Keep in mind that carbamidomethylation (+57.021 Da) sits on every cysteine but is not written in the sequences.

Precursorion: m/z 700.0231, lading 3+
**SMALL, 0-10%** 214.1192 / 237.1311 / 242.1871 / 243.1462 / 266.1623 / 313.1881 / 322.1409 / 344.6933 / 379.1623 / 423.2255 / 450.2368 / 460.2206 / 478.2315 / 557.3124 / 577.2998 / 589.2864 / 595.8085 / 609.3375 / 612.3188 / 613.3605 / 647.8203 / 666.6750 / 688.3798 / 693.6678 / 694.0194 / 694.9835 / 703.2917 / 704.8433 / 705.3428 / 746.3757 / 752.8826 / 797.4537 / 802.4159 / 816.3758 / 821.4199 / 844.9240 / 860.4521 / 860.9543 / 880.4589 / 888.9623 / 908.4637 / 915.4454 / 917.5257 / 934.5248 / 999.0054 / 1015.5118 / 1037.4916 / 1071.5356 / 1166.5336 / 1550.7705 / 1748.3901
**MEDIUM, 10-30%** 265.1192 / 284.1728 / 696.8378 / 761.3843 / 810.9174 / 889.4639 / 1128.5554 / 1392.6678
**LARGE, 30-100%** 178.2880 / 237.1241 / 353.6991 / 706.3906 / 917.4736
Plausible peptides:
1) TYGGVVLNKEESDPPIDHK | very high, 99%
PTMs: none
Molecular formula: C92H144N24O32
Bonds covered: 15 of 18
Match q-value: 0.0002
Residues whose order the peaks leave open: P15-D17, H18-K19
Fragment ions: 214.1192 internal-GGV | 237.1241 a2 | 243.1462 internal-NK | 265.1192 b2 | 266.1623 y2-H2O | 284.1728 y2 | 313.1881 internal-GGVV | 322.1409 b3 | 344.6933 y6-H2O^2 | 353.6991 y6^2 | 379.1623 b4 | 423.2255 internal-DPPI | 450.2368 a5 | 460.2206 b5-H2O | 478.2315 b5 | 577.2998 b6 | 595.8085 b11^2 | 609.3375 y5 | 647.8203 y11^2 | 688.3798 y6-H2O | 694.0194 precursor-H2O^3 | 696.8378 b13^2 | 704.8433 y12^2 | 705.3428 y12^2 M+1 | 706.3906 y6 | 761.3843 y13^2 | 810.9174 y14^2 | 821.4199 y7 | 860.4521 y15^2 | 860.9543 y15^2 M+1 | 888.9623 y16^2 | 889.4639 y16^2 M+1 | 917.4736 y17^2 | 999.0054 y18^2 | 1037.4916 y9 | 1166.5336 y10 | 1392.6678 b13

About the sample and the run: Sample: Escherichia coli. Conditions of this sample: fraction: peptide SEC fraction 9. Protein cleavage by trypsin. The mass spectrometer used was Orbitrap Fusion Lumos, with HCD as the fragmentation method.